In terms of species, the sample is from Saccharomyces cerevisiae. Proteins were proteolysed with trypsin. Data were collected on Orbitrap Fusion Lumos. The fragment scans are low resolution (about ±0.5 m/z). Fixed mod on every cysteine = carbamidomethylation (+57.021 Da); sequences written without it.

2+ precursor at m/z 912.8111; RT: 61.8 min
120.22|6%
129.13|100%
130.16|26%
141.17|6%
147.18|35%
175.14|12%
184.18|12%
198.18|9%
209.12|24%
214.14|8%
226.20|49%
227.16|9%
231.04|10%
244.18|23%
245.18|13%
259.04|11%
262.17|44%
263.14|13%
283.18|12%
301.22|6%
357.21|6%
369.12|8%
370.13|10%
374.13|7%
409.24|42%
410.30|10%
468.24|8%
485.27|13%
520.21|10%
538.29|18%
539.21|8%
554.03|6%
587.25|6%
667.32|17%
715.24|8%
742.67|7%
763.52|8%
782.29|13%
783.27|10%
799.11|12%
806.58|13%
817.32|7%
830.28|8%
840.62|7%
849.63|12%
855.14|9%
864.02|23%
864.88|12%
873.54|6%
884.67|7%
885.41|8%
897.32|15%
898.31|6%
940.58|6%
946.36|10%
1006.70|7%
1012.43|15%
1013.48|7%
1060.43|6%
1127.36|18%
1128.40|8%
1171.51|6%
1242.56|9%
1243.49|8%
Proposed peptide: DKGS[+79.9663]DDDDDDEEFDK
Certainty: 99%
Mods: phosphorylation on S4
Monoisotopic mass: 1823.5895 Da
Mass error: +10.0 ppm
Backbone bonds with an ion: 12 of 14
From protein: Ribosome quality control complex subunit 1 (RQC1, Q05468)
Protein's organism: Saccharomyces cerevisiae
Measured neutral mass: 1823.608 Da
Annotation: 129.13 -> y1-H2O, 226.20 -> b2-H2O, 262.17 -> y2, 409.24 -> y3, 147.18 -> y1, 864.02 -> parent-H3PO4++, 244.18 -> b2, 1127.36 -> y9, 538.29 -> y4, 667.32 -> y5, 1012.43 -> y8, 897.32 -> y7, 806.58 -> y14-H3PO4++, 485.27 -> b5-H3PO4, 283.18 -> b3-H2O, 520.21 -> y4-H2O, 370.13 -> b4-H3PO4, 410.30 -> y3 isotope, 1242.56 -> y10, 1243.49 -> y10 isotope, 1128.40 -> y9 isotope, 539.21 -> y4 isotope, 830.28 -> b8-H3PO4, 468.24 -> b4, 715.24 -> b7-H3PO4, 1013.48 -> y8 isotope, 1060.43 -> b10-H3PO4, 898.31 -> y7 isotope, 120.22 -> imm. F, 301.22 -> b3